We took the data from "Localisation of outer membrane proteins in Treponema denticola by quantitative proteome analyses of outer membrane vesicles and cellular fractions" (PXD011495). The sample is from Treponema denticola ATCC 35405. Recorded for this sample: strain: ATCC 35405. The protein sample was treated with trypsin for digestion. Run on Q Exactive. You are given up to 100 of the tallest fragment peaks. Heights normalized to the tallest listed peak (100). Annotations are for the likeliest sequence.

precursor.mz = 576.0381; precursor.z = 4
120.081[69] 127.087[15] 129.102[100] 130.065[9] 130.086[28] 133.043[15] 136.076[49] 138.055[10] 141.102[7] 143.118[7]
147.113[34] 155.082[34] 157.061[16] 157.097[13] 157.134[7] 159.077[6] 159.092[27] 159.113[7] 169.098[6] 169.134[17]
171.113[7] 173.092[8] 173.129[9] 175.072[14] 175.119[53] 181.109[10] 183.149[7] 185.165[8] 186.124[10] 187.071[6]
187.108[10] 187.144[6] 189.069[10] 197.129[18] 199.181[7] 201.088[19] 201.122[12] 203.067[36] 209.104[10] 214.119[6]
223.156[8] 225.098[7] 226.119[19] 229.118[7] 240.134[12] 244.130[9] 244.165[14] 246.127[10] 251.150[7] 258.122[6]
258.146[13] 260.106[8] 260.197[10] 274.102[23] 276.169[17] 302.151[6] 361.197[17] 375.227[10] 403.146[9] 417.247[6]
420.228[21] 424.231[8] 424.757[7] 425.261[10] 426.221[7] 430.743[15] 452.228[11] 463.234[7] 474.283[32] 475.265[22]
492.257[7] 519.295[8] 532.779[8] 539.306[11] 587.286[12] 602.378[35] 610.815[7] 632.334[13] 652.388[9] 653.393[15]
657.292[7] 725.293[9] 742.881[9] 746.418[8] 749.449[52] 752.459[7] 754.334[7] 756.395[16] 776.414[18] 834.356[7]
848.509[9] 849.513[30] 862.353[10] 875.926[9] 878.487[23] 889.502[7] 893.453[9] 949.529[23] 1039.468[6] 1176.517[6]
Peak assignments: 129.102 -> a2, 130.086 -> y1-NH3, 133.043 -> immonium C(cam), 147.113 -> y1, 157.097 -> b2, 159.092 -> immonium W, 226.119 -> b3-H2O, 240.134 -> internal SVA-H2O, 244.130 -> b3, 258.146 -> internal SVA, 260.197 -> y2, 420.228 -> y3, 519.295 -> y4, 725.293 -> internal PMTEEH, 776.414 -> y6, 875.926 -> y14(2+), 889.502 -> y7
Proposed peptide: VGSVAHPMTEEHHIAWVC(cam)LK (confidence 90%)
Formula: C102H157N29O28S2
Calculated monoisotopic mass: 2300.1194 Da
Precursor mass error: +1.7 ppm
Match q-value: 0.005
Protein match: Desulfoferrodoxin/neelaredoxin (TDE_1754, Q73LV8)
Location: 65-84